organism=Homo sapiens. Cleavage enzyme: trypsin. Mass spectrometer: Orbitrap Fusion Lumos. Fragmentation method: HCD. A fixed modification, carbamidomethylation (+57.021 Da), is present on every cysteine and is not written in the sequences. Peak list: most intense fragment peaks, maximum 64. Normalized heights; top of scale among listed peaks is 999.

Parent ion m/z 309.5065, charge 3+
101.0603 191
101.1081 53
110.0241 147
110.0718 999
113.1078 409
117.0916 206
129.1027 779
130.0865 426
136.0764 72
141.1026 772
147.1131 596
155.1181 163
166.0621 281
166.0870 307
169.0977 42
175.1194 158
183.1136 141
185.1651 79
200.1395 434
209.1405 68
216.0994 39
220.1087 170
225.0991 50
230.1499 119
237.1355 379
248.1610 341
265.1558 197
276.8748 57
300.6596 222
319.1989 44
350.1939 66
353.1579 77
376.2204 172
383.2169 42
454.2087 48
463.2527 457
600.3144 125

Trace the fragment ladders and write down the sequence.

The 3+ precursor ion, m/z 309.5065, has neutral mass 925.498 Da.

y series read C-terminus first; origin at water plus a proton (19.018):
y1 147.1131: +128.0953 = K
y2 248.1610: +101.0479 = T
y3 319.1989: +71.0379 = A
y4 376.2204: +57.0215 = G
y5 463.2527: +87.0323 = S
y6 600.3144: +137.0617 = H
Beyond the last y ion, up to the whole peptide (MH+): 326.19 = an open gap

Reading, N- to C-terminus: [326.19]HSGATK (unresolved stretches are given as masses).

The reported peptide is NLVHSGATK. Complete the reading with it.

326.19 Da is NLV, whose residues add up to 326.195.
The peptide's calculated mass is 925.498 Da.

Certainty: near certain
Fragment assignments: 147.11 -> y1; 248.16 -> y2; 319.20 -> y3; 376.22 -> y4; 463.25 -> y5; 600.31 -> y6; 300.66 -> y6²⁺; 350.19 -> y7²⁺; 129.10 -> y1-H2O; 130.09 -> y1-NH3; 230.15 -> y2-H2O; 200.14 -> a2; 209.14 -> internal VH-CO; 216.10 -> internal SGA; 225.10 -> internal HS; 237.14 -> internal VH; 353.16 -> internal HSGA; 101.11 -> K immonium; 110.07 -> H immonium